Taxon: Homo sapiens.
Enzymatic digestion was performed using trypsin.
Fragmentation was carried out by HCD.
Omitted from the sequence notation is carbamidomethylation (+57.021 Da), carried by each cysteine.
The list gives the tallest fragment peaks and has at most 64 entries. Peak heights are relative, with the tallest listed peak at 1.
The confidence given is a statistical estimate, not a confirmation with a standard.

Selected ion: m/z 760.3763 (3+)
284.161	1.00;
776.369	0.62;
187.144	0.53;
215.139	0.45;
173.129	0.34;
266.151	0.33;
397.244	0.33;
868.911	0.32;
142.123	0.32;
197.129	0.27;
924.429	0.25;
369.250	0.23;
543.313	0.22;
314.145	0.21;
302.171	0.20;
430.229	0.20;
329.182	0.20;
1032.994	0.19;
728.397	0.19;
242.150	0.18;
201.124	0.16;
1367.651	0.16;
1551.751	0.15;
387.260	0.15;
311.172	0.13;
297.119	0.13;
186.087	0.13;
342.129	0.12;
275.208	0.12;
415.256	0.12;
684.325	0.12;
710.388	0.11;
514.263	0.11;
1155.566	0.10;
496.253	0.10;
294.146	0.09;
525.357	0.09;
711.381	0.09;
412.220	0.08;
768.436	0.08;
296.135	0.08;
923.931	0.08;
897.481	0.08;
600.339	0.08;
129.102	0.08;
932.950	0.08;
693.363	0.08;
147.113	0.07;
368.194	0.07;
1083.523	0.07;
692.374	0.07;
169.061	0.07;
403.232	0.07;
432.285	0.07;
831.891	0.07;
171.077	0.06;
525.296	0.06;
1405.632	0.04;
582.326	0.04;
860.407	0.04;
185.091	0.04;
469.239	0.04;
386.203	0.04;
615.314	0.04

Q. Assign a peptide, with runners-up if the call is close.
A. ITSLQGQPSPDEEENEHLKK (99%)

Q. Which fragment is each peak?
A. 129.102 is y1-H2O, 147.113 is y1, 173.129 is SL-CO internal, 185.091 is PS internal, 186.087 is QG internal, 187.144 is a2, 197.129 is b2-H2O, 201.124 is SL internal, 215.139 is b2, 242.150 is LQ internal, 275.208 is y2, 284.161 is b3-H2O, 302.171 is b3, 311.172 is SLQ-H2O internal, 314.145 is QGQ internal, 329.182 is SLQ internal, 342.129 is PDE internal, 386.203 is SLQG internal, 387.260 is a4, 397.244 is b4-H2O, 415.256 is b4, 430.229 is TSLQ internal, 525.357 is y4, 543.313 is b5, 582.326 is b6-H2O, 600.339 is b6, 684.325 is y11++, 710.388 is b7-H2O, 728.397 is b7, 768.436 is y6, 776.369 is y13++, 831.891 is y14-NH3++, 860.407 is y15-NH3++, 868.911 is y15++, 897.481 is y7, 923.931 is y16-H2O++, 924.429 is y16-NH3++, 932.950 is y16++, 1032.994 is y18++, 1083.523 is y19++, 1155.566 is y9, 1367.651 is y11, 1551.751 is y13

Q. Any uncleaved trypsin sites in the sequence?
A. Yes: after K19 (1 in all).

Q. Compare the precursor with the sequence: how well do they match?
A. The m/z calculates to 760.3765, so the error is -0.3 ppm.

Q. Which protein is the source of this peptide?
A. Cerebellar degeneration-related protein 2 (CDR2, Q01850), residues 181 to 200.